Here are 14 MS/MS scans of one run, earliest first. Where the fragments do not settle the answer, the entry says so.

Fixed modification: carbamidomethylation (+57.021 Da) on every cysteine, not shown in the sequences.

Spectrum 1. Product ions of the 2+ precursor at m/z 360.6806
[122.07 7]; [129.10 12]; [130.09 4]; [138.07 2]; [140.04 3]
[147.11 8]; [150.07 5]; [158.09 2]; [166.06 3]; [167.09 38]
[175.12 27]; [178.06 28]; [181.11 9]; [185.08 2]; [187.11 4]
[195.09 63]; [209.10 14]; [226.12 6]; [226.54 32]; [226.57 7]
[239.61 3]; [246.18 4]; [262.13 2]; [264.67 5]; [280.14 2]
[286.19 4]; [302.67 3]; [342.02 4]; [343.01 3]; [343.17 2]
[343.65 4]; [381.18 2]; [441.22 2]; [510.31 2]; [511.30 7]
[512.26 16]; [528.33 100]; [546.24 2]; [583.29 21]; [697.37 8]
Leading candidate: none found

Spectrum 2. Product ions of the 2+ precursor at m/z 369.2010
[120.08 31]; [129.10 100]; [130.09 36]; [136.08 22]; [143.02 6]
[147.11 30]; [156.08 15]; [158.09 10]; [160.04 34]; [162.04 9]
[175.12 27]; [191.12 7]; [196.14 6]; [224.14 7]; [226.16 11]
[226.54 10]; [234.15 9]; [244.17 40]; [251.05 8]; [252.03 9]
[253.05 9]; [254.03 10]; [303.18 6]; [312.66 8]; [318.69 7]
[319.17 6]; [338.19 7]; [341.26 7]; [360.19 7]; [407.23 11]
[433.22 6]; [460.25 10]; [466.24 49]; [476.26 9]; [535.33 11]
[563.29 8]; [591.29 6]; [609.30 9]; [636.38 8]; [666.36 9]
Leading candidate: not identified

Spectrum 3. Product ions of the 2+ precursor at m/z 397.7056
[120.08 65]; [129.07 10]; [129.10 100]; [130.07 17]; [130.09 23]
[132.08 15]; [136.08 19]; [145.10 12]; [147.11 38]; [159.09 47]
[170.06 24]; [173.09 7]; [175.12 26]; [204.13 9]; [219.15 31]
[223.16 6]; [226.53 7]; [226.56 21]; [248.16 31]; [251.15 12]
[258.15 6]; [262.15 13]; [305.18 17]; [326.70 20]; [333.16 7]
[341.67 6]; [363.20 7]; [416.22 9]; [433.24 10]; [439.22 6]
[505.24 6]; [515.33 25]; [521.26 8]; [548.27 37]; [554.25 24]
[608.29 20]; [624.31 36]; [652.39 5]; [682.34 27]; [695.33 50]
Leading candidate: VFTQDGK
Match probability: 70%
Labelled peaks: 147.11 [y1], 204.13 [y2], 548.27 [y5], 695.33 [y6], 129.10 [y1-H2O], 130.09 [y1-NH3], 219.15 [a2], 120.08 [F immonium]

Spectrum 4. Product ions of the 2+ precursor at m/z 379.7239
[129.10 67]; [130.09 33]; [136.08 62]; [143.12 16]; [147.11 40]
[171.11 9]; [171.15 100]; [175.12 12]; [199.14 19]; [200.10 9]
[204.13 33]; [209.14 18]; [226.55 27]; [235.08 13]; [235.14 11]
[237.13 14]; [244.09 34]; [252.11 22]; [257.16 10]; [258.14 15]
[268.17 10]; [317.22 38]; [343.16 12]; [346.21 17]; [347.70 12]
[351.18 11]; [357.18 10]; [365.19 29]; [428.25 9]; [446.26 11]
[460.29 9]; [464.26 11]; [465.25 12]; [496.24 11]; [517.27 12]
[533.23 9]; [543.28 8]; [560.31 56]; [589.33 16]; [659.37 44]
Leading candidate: VVNELGK
Match probability: 98%
Explained intensity: 59%
Labelled peaks: 147.11 [y1], 204.13 [y2], 317.22 [y3], 446.26 [y4], 560.31 [y5], 659.37 [y6], 199.14 [b2], 129.10 [y1-H2O], 130.09 [y1-NH3], 428.25 [y4-H2O], 543.28 [y5-NH3], 171.15 [a2], 143.12 [int. LG-CO], 171.11 [int. LG], 244.09 [int. NE], 343.16 [int. VNE], 357.18 [int. NEL]

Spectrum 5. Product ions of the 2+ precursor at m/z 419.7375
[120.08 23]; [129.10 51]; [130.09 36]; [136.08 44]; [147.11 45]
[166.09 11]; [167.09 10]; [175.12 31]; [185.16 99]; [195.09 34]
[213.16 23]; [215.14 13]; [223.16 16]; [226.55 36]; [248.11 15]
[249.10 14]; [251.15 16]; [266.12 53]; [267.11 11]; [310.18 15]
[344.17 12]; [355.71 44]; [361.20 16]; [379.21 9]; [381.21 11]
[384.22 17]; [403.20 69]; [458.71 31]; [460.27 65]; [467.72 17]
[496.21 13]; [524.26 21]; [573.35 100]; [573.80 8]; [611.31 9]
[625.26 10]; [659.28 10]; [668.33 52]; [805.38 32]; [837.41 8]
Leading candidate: unknown

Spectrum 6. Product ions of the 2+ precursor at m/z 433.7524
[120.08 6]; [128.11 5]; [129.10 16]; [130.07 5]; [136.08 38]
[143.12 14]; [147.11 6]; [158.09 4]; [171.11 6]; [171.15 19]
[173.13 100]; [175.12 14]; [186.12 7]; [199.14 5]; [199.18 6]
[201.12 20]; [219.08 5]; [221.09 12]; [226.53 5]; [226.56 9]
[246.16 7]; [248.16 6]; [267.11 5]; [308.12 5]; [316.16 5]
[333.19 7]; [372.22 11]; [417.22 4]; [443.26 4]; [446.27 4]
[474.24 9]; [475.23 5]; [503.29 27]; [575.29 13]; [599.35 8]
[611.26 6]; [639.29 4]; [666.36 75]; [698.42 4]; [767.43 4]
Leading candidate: VVSYGLTK
Match probability: 65%
Labelled peaks: 147.11 [y1], 248.16 [y2], 767.43 [y7], 199.14 [b2], 129.10 [y1-H2O], 201.12 [y4-NH3(2+)], 171.15 [a2], 136.08 [Y immonium]
Likely co-fragmented peptide: HESWALTGANGR [z=3] - 175.12 [y1], 267.11 [b2], 417.22 [y4], 474.24 [y5], 575.29 [y6], 611.26 [b5]

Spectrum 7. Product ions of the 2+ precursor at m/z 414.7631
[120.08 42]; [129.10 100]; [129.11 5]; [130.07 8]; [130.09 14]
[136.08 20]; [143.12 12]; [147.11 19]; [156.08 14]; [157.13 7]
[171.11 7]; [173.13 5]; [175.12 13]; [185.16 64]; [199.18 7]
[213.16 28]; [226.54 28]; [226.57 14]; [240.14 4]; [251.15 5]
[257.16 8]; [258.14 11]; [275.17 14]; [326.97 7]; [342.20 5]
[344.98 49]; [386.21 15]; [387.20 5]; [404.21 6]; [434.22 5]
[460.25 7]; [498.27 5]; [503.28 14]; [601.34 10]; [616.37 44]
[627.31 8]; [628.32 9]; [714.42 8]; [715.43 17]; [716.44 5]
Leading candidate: IVLVEQK
Match probability: 98%
Explained intensity: 54%
Labelled peaks: 147.11 [y1], 275.17 [y2], 404.21 [y3], 503.28 [y4], 616.37 [y5], 715.43 [y6], 213.16 [b2], 129.10 [y1-H2O], 130.09 [y1-NH3], 257.16 [y2-H2O], 258.14 [y2-NH3], 386.21 [y3-H2O], 185.16 [a2], 342.20 [int. LVE]

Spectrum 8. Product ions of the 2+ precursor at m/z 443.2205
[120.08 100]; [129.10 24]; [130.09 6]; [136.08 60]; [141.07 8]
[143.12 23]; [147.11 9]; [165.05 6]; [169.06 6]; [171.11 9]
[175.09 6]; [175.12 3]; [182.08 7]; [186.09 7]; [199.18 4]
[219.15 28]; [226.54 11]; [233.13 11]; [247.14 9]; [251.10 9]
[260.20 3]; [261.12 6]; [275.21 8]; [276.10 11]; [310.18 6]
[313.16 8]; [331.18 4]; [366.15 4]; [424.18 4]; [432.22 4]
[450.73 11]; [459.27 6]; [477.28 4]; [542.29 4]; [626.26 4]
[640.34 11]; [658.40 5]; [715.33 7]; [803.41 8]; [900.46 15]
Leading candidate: AVEEFYK
Match probability: 35%
Labelled peaks: 147.11 [y1], 310.18 [y2], 715.33 [y5], 171.11 [b2], 129.10 [y1-H2O], 130.09 [y1-NH3], 143.12 [a2], 120.08 [F immonium], 136.08 [Y immonium]

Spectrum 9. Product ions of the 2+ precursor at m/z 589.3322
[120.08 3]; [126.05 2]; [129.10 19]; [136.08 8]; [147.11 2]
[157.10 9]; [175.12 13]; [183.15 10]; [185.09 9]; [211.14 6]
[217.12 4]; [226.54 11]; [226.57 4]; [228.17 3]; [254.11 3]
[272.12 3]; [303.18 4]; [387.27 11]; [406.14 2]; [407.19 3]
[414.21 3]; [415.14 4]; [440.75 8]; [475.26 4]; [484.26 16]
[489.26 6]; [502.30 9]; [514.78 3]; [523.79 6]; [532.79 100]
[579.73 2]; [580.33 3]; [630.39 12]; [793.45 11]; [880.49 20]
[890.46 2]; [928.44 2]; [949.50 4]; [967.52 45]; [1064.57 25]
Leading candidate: not identified

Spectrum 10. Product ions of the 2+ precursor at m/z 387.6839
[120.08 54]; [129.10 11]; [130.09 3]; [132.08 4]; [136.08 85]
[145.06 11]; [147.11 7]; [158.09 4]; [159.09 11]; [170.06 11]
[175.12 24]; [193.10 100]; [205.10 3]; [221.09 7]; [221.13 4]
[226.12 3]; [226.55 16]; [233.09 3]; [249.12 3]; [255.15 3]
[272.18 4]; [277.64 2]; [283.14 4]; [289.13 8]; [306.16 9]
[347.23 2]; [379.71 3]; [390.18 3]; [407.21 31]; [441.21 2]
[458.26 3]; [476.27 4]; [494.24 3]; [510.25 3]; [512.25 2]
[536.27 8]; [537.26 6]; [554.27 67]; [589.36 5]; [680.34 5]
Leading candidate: no reliable match

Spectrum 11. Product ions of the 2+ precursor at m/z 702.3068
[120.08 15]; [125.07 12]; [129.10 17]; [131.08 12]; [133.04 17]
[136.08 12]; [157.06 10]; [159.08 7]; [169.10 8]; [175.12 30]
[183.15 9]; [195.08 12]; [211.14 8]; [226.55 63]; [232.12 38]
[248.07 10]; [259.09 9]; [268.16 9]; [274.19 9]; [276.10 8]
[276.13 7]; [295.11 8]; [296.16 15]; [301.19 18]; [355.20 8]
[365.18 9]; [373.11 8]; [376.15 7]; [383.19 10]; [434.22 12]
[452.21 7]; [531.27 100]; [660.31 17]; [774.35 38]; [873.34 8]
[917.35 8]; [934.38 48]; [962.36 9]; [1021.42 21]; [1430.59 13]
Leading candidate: no peptide assigned

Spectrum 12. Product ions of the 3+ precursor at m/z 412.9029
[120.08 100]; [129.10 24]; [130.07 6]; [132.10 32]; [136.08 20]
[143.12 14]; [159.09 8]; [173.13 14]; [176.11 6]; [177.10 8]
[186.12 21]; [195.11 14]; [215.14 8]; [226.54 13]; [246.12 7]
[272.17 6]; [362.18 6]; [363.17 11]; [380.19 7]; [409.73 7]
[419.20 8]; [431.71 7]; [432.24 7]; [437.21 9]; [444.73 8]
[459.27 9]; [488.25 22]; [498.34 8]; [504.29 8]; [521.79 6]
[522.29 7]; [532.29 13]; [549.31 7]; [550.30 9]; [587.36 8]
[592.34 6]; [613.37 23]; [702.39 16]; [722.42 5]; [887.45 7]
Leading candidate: unidentified

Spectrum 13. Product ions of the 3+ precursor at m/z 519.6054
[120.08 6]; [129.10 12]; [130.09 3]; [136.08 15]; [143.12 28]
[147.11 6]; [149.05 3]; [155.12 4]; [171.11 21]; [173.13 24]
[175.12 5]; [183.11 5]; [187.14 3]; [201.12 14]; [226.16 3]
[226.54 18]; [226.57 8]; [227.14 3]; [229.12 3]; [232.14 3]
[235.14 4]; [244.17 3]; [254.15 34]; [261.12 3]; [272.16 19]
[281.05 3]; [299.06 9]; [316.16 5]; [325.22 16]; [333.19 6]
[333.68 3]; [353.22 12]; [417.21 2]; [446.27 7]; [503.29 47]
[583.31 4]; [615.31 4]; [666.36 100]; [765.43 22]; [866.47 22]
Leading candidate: unknown
Seems to contain ions of: GLTVYGITGR [z=2] - 171.11 [b2], 175.12 [y1], 232.14 [y2], 272.16 [b3], 333.19 [y3], 446.27 [y4], 503.29 [y5], 666.36 [y6], 765.43 [y7], 866.47 [y8]

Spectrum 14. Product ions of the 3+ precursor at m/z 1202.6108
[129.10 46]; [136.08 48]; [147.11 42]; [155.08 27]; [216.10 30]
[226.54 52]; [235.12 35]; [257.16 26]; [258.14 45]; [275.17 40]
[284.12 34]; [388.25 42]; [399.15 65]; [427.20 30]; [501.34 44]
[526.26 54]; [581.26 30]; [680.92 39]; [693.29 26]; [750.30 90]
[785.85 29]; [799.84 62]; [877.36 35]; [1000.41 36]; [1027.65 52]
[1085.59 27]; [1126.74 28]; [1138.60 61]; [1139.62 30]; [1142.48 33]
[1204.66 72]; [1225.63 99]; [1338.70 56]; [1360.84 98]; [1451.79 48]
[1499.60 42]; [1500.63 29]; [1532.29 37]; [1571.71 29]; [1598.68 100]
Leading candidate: AGTNTVATTTTDETGKASFSNVLLSSTTDFDIVIK
Match probability: 60%
Labelled peaks: 147.11 [y1], 1138.60 [y10], 1225.63 [y11], 1338.70 [y12], 1451.79 [y13], 129.10 [y1-H2O], 427.20 [b5-H2O], 526.26 [b6-H2O], 257.16 [int. GKA]

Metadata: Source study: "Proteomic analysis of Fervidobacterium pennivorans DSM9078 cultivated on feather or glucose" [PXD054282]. Biological source: Fervidobacterium pennivorans DSM 9078. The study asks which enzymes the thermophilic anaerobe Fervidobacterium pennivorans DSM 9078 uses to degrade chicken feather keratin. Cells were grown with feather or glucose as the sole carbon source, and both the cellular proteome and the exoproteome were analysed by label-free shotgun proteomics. Experimental condition: strain: DSM 9078; genome: CP003260. Protease for the digest: trypsin. Instrument used: Orbitrap Exploris 480.